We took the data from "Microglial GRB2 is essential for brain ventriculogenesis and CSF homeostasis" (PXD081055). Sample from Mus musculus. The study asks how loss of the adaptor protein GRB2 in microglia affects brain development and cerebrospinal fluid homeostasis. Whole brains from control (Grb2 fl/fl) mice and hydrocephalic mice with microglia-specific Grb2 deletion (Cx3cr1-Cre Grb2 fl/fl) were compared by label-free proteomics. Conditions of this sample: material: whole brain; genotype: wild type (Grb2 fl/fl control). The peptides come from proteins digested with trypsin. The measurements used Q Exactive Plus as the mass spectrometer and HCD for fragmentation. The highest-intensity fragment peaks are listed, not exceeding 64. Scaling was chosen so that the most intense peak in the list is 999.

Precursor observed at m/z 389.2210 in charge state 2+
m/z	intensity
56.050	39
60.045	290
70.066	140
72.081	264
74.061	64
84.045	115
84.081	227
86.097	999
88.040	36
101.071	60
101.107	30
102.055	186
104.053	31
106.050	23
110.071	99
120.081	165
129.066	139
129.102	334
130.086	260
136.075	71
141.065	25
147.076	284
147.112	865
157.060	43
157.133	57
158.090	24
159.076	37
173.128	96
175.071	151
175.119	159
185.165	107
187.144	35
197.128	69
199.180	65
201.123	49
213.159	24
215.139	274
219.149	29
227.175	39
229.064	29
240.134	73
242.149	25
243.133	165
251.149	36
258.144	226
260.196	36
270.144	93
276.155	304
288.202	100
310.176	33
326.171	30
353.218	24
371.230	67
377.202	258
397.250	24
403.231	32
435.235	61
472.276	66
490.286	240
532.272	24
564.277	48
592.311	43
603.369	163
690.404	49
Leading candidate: SSLLTEK
Estimated confidence: 80%
Also possible: SSILTEK (20%)
The sequence fits with Ile and with Leu.
What each peak is for the leading candidate:
86.10	imm L/I
147.11	y1
129.10	y1-H2O
276.16	y2
60.05	a1
147.08	a2
215.14	int LT
130.09	y1-NH3
377.20	y3
490.29	y4
84.08	imm K-NH3
258.14	y2-H2O
102.06	imm E
603.37	y5
175.07	b2
84.05	imm E-H2O
173.13	int SL-CO
270.14	b3-H2O
197.13	int LT-H2O
472.28	y4-H2O
199.18	int LL-CO
74.06	imm T
690.40	y6
201.12	int SL
157.06	b2-H2O
227.18	int LL
187.14	int LT-CO
101.11	imm K